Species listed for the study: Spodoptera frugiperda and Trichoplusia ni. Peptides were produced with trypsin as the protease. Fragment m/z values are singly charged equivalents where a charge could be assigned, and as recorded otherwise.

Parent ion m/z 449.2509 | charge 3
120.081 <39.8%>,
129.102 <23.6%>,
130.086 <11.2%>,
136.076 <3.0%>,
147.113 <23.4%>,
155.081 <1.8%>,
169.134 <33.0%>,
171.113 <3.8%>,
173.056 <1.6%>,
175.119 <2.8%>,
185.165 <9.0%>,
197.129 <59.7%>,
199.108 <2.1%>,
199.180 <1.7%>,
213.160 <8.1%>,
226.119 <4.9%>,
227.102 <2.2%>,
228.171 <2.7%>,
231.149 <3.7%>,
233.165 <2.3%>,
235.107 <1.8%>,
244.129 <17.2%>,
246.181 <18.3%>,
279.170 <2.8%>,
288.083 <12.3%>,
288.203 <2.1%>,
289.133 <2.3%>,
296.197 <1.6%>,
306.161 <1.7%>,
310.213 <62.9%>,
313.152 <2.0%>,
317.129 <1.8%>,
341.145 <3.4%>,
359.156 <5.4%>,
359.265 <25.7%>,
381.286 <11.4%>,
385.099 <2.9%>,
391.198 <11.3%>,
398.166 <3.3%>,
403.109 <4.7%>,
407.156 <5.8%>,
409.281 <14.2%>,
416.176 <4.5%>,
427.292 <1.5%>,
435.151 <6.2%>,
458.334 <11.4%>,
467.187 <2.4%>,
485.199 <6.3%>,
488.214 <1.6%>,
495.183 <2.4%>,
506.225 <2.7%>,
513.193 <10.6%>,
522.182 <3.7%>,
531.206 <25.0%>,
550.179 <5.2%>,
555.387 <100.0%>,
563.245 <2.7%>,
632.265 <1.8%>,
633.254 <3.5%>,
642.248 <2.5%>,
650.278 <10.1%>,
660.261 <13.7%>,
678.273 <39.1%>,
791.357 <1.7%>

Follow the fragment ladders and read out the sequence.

For precursor m/z 449.2509 and charge 3+: neutral mass 1344.731 Da.

y ions read from the C-terminal end; the starting point is water plus a proton (19.018):
y1 147.113: +128.095 = K
y2 246.181: +99.068 = V
y3 359.265: +113.084 = L/I
y4 458.334: +99.069 = V
y5 555.387: +97.053 = P
What remains between the final y ion and the whole peptide (MH+)? 790.35 = a gap that this step does not resolve

Beginning at a proton (1.007), read the b ions from the N-terminus:
b2 244.129: +243.122 = possibly D + K, or R + S
b3 359.156: +115.027 = a gap consistent with D
b4 416.176: +57.020 = G
b5 531.206: +115.030 = D
b6 678.273: +147.067 = F
b7 791.357: +113.084 = L/I

So far the sequence reads [gap 243.122][gap 115.027]GDFLPVLVK, with masses in place of the unread parts. Any L could be I.

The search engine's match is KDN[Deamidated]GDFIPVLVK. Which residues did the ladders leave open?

KD weighs 243.122, for the gap of 243.122.
N[Deamidated] weighs 115.027, for the gap of 115.027.
The peptide's calculated mass is 1344.729 Da.

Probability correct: 99%
Labelled peaks: 120.081 = Imm-F, 129.102 = y1-H2O, 130.086 = y1-NH3, 147.113 = y1, 169.134 = internal PV-CO, 173.056 = internal N[Deamidated]G, 185.165 = internal VL-CO, 197.129 = internal PV, 213.160 = internal VL, 226.119 = b2-H2O, 227.102 = b2-NH3, 228.171 = y2-H2O, 244.129 = b2, 246.181 = y2, 288.083 = internal DN[Deamidated]G, 310.213 = internal IPV, 341.145 = b3-H2O, 359.156 = b3, 359.265 = y3, 398.166 = b4-H2O, 403.109 = internal DN[Deamidated]GD, 409.281 = internal PVLV, 416.176 = b4, 435.151 = internal N[Deamidated]GDF, 458.334 = y4, 513.193 = b5-H2O, 531.206 = b5, 555.387 = y5, 650.278 = a6, 660.261 = b6-H2O, 678.273 = b6, 791.357 = b7